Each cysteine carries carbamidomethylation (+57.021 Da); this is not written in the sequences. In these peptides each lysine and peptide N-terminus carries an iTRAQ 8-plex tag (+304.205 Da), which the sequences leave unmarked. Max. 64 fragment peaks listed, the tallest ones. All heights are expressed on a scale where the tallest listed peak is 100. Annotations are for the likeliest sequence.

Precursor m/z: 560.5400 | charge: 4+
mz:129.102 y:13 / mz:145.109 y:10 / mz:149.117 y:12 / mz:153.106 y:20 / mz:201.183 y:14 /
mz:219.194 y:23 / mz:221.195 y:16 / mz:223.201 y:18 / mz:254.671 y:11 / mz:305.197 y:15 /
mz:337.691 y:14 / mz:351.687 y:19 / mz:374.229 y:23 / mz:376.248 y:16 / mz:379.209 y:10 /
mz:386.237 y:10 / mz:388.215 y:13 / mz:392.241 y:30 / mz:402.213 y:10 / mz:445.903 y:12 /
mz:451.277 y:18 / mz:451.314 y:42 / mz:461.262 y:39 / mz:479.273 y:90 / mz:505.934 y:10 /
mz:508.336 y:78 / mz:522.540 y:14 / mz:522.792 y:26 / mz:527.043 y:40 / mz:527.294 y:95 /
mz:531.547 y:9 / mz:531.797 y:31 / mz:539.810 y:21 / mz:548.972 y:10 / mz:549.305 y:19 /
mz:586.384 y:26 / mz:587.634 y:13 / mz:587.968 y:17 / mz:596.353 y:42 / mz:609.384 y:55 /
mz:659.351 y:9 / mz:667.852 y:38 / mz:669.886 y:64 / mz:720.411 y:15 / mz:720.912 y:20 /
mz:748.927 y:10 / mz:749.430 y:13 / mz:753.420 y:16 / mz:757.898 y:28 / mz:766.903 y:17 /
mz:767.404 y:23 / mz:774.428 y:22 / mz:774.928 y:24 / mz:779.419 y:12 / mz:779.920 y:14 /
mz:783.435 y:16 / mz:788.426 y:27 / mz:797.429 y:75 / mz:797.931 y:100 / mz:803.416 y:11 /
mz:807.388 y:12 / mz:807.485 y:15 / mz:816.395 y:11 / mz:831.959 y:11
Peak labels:
| m/z | ion |
|---|---|
| 451.314 | y(1) +K |
| 508.336 | y(2) +G |
| 254.671 | y(2)^2 |
| 609.384 | y(3) +T |
| 305.197 | y(3)^2 |
| 807.485 | y(5) +PT |
| 539.810 | y(7)^2 +RD |
| 596.353 | y(8)^2 +I |
| 669.886 | y(9)^2 +F |
| 720.411 | y(10)^2 +T |
| 748.927 | y(11)^2 +G |
| 587.634 | y(13)^3 +PS[+79.9663] |
| 392.241 | b(1) +S |
| 479.273 | b(2) +S |
| 783.435 | y(12)-98^2 |
| 831.959 | y(13)-98^2 |
| 461.262 | b(2)-18 |
| 803.416 | b(6)-98 |
| 667.852 | b(10)-98^2 |
| 766.903 | b(12)-98^2 |
| 807.388 | b(12)-17^2 |
| 451.277 | a(2) |
| 587.968 | y(13)^3 isotope |
| 720.912 | y(10)^2 isotope |
| 749.430 | y(11)^2 isotope |
| 767.404 | b(12)-98^2 isotope |
Plausible peptides: {"SSPS[+79.9663]GTFIRDPTTGK": "80%", "SS[+79.9663]PSGTFIRDPTTGK": "15%"}
Neutral mass: 2238.131 Da

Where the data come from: Derived from Phaeodactylum tricornutum. Spectra from LTQ Orbitrap Velos.